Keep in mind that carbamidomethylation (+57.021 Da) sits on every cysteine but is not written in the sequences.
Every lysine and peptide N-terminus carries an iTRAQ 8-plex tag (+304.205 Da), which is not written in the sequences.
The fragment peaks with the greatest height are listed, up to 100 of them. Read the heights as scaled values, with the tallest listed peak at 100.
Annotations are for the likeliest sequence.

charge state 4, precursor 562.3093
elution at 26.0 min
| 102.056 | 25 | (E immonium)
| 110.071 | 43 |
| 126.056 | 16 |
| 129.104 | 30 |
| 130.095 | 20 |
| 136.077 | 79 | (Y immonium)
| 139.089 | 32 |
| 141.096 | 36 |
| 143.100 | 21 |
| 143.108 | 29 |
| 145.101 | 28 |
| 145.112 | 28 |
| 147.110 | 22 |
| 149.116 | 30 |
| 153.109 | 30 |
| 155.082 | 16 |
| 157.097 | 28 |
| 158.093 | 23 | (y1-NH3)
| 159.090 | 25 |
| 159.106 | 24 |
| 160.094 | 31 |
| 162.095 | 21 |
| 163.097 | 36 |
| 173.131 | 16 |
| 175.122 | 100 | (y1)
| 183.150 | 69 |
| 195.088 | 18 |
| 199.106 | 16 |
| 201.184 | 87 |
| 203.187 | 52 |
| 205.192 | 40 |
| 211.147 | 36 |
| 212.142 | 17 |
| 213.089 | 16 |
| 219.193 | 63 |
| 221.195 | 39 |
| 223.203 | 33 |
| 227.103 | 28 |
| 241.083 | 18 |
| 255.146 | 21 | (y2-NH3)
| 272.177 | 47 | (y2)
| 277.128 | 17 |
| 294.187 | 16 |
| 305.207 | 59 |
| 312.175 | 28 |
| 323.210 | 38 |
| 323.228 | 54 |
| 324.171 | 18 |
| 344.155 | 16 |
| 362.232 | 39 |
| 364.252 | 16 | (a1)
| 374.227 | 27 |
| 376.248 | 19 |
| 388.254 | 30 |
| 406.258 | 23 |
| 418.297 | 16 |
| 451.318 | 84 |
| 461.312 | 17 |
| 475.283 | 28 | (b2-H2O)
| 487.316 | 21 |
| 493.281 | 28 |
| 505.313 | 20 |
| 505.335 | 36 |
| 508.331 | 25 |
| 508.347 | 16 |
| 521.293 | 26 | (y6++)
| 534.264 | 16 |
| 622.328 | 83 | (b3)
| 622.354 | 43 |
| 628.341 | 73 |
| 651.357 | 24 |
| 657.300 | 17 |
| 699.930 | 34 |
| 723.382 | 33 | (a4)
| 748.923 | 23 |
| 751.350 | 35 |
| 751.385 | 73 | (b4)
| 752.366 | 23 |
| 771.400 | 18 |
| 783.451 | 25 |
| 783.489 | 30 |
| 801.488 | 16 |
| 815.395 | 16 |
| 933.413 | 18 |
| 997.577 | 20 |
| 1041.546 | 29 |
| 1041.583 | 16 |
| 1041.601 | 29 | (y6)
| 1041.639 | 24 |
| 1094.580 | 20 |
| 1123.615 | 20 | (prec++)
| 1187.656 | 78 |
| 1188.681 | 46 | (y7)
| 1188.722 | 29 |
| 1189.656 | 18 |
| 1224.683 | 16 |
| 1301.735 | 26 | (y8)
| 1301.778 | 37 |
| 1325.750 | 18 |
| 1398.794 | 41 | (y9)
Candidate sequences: {"STEEPPLFSSYKPR": "98%"}
PTMs: only the fixed ones; Formula: C88[13C]14H160N24[15N]2O30; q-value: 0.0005; Protein: Amine oxidase (AOC1, A0ABI7XRB1); Protein positions: 280-293; Organism: Felis catus

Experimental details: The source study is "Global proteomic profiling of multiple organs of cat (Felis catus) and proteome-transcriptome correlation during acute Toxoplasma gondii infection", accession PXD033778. Sample: Felis catus. Recorded for this sample: time: 7 days post-infection. Proteins were proteolysed with trypsin. MS/MS acquired on TripleTOF 5600.